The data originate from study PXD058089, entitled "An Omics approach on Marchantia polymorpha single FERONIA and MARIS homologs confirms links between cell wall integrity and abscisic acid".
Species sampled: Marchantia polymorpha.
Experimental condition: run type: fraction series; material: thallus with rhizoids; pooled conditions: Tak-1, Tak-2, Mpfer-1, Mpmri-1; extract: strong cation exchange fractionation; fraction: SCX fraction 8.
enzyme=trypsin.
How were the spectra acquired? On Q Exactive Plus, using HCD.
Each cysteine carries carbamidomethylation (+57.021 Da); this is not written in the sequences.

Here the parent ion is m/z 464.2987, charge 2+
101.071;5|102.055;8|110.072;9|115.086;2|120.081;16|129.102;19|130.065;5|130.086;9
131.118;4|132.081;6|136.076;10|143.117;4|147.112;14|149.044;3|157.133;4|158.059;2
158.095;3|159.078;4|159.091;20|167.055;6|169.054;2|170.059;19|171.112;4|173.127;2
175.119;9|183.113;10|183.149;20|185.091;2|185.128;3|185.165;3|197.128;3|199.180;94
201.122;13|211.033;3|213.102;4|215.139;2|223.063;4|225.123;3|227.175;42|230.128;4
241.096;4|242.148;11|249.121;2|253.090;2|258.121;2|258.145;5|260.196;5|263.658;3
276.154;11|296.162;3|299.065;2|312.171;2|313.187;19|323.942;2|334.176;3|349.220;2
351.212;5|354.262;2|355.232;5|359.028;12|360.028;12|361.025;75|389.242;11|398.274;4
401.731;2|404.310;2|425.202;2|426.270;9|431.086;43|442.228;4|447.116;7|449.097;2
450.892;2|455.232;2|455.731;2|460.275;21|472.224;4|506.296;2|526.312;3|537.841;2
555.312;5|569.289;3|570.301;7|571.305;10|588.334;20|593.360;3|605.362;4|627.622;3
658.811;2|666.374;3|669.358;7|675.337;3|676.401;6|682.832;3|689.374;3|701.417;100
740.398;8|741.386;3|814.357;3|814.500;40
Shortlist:
1. ILLQALEK - almost certain, 99%
Theoretical neutral mass: 926.5801 Da
Mass error: +3.0 ppm
Backbone bonds with an ion: 7 of 7
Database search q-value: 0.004
Measured neutral mass: 926.583 Da
Stretches of unproven order: none
Fragment annotation: {"101.07": "immonium Q", "102.06": "immonium E", "129.10": "y1-H2O", "130.09": "y1-NH3", "147.11": "y1", "157.13": "int. AL-CO", "185.13": "int. AL", "199.18": "a2", "227.18": "b2", "242.15": "int. LQ", "258.15": "y2-H2O", "276.15": "y2", "313.19": "int. LQA", "351.21": "y6²⁺", "355.23": "int. LLQ", "389.24": "y3", "426.27": "int. LLQA", "442.23": "int. QALE", "460.28": "y4", "571.31": "y5-NH3", "588.33": "y5", "701.42": "y6", "814.50": "y7"}